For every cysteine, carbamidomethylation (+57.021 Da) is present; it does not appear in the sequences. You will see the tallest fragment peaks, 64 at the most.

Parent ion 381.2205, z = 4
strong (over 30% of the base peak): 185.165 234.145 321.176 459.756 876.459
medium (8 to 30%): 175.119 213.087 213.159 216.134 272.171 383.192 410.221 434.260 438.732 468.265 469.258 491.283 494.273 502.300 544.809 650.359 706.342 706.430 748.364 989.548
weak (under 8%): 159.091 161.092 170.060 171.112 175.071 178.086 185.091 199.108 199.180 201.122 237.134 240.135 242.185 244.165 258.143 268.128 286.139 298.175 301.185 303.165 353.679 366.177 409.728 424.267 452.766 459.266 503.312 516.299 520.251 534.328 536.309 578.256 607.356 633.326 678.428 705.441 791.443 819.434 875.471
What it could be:
* VLKQ(deam)VHPDIGISSK, good
Mods: deamidation on Q4; Formula: C68H116N18O21; Calculated monoisotopic mass: 1520.8562 Da; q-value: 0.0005; Observed mass: 1520.853 Da
Peak assignments: 161.092 y3++, 171.112 IG internal, 175.071 SS internal, 185.091 PD-CO internal, 185.165 a2, 201.122 IS internal, 213.087 PD internal, 213.159 b2, 216.134 y2-H2O, 234.145 y2, 237.134 VH internal, 242.185 LK internal, 258.143 KQ(deam) internal, 286.139 DIG internal, 303.165 y3-H2O, 321.176 y3, 366.177 Q(deam)VH internal, 383.192 PDIG internal, 434.260 y4, 459.756 b8++, 491.283 y5, 494.273 KQ(deam)VH internal, 516.299 b9++, 544.809 b10++, 678.428 a6, 706.430 b6

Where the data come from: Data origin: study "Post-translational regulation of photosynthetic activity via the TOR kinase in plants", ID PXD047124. The material is from Nicotiana benthamiana. Conditions of this sample: material: leaf; treatment: vehicle (DMSO). The digest was prepared with trypsin. Fragmentation by HCD; spectra measured on Q Exactive.